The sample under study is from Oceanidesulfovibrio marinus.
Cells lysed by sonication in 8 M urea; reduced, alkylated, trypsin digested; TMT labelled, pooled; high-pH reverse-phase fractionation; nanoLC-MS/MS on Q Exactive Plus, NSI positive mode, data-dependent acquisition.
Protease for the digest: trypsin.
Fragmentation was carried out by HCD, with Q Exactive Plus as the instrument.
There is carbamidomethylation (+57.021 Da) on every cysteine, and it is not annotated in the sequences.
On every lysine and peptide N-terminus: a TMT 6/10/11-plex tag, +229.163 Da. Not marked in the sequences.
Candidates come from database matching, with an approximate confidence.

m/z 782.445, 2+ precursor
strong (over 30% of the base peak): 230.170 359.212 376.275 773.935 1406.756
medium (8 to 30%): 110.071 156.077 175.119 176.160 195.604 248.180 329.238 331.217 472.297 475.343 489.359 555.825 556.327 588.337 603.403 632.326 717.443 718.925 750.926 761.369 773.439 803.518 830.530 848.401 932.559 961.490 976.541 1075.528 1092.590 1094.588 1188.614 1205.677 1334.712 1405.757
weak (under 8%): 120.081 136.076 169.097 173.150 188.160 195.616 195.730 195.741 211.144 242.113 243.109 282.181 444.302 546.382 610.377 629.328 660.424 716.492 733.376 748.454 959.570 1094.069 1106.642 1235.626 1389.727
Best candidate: ELCESLNLK
Reliability: high, 99%
PTMs: only the fixed ones | Molecular formula: C62[13C]8H120N14[15N]2O21S | Calculated mass: 1562.8744 Da | Bonds covered: 8 of 8 | Residues whose order the peaks leave open: none
Peaks accounted for: tag ion 230.170; a(1)+ 331.217; b(1)+ 359.212; y(1)+ 376.275; a(2)+ 444.302; b(2)+ 472.297; y(2)+ 489.359; y(3)+ 603.403; b(3)+ 632.326; y(4)+ 716.492; a(4)+ 733.376; b(4)+ 761.369; p-H2O++ 773.439; p-NH3++ 773.935; y(5)+ 803.518; b(5)+ 848.401; y(6)+ 932.559; b(6)+ 961.490; b(7)+ 1075.528; y(7)+ 1092.590; b(8)+ 1188.614; y(8)+ 1205.677